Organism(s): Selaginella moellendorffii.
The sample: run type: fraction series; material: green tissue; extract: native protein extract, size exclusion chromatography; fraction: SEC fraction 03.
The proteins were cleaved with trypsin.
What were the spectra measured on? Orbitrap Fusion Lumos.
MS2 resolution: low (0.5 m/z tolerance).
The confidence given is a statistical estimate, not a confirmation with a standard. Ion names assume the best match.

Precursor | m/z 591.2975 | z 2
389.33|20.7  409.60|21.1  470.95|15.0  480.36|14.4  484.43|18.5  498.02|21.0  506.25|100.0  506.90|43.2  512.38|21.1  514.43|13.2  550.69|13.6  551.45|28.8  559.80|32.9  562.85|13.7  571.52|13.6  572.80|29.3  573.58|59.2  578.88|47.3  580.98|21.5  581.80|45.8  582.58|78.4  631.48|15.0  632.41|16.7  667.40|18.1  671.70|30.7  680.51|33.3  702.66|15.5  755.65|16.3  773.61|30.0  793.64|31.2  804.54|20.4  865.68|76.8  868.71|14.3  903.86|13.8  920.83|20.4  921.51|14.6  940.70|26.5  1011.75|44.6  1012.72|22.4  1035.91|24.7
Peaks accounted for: y3 409.60 | y4 480.36 | y5 551.45 | y6 680.51 | y7 793.64 | y8 940.70 | y8++ 470.95 | y9 1011.75 | b4 389.33 | b6 631.48 | b7 702.66 | b8 773.61 | b9 920.83 | b5-H2O 484.43 | b8-H2O 755.65 | prec-H2O++ 582.58 | y9 iso1 1012.72
ID: GIAM(+15.99)LEAAFDK, 99%
Modifications: oxidation on M4; Molecular formula: C52H84N12O17S; Precursor error: +0.5 ppm; Matched intensity: 39%; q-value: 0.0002; Observed mass: 1180.580 Da; Residues the ladder does not order: G1-I2, D10-K11